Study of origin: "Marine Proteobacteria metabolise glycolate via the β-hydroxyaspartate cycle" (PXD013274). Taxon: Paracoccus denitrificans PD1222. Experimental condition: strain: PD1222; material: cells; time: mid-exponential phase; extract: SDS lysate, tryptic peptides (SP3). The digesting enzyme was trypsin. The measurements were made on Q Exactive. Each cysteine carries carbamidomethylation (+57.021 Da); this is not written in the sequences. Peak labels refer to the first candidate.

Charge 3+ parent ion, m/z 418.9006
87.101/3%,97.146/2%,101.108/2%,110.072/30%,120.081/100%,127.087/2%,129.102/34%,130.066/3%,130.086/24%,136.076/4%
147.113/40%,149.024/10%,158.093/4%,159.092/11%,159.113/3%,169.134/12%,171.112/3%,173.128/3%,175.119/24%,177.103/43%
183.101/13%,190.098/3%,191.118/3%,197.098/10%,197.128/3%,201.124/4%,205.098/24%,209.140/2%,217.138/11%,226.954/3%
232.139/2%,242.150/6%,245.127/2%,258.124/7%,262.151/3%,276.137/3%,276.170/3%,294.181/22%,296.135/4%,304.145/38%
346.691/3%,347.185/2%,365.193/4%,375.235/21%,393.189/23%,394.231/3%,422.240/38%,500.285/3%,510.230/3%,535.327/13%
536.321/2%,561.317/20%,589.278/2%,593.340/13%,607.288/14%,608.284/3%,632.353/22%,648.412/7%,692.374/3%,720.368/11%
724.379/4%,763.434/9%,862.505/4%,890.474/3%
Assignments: 120.081 immonium F | 147.113 y1 | 422.240 y4 | 304.145 b6 2+ | 129.102 y1-H2O | 110.072 immonium H | 130.086 y1-NH3 | 393.189 b4 | 294.181 y2 | 607.288 b6 | 535.327 y5 | 720.368 b7 | 197.098 b4 2+ | 763.434 y7 | 648.412 y6 | 242.150 int IGA | 365.193 a4 | 296.135 int GTH | 862.505 y8 | 890.474 b9 | 276.170 y2-H2O | 171.112 int IG | 692.374 a7 | 500.285 y9 2+ | 589.278 b6-H2O | 101.108 immonium K | 127.087 a2
Best match: PGTHVDLIGAFK (high, 99%)
PTMs: none
Bonds covered: 9 of 11
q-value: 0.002
Source protein: Delta(1)-pyrroline-2-carboxylate reductase (Pden_1185, A1B196)
Position in protein: 214-225